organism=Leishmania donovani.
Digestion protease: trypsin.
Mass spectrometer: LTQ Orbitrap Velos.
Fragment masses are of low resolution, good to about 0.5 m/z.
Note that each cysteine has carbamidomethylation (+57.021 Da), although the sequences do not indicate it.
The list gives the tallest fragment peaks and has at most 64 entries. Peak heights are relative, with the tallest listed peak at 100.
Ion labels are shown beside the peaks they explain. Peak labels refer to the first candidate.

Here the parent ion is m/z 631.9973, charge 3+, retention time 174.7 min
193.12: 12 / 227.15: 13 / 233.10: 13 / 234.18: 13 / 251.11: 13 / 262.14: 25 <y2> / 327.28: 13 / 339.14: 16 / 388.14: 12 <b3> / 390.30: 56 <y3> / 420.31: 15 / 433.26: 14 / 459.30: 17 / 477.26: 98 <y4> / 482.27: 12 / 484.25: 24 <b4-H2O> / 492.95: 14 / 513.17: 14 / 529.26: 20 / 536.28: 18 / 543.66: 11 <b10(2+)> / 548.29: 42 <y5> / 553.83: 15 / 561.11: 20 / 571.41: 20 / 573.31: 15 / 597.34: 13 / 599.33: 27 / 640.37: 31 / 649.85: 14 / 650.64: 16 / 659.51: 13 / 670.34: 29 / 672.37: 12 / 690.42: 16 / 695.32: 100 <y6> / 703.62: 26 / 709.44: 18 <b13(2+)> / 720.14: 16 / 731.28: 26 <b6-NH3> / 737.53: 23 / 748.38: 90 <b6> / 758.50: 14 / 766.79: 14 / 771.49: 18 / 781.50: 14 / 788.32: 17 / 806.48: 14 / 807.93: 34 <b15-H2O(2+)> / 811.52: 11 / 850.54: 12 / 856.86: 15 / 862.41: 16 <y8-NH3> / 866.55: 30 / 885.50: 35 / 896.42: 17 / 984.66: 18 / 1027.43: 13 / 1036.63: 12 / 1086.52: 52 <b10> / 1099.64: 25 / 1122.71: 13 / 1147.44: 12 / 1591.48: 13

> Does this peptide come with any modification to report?
None to report.

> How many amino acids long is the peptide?
It contains 17 residues.

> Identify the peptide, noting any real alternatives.
NCLNFVPGLALFASQSR [99%]

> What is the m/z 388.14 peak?
The peak at m/z 388.14 comes from b3, that is, the first 3 residues (NCL), charge 1+.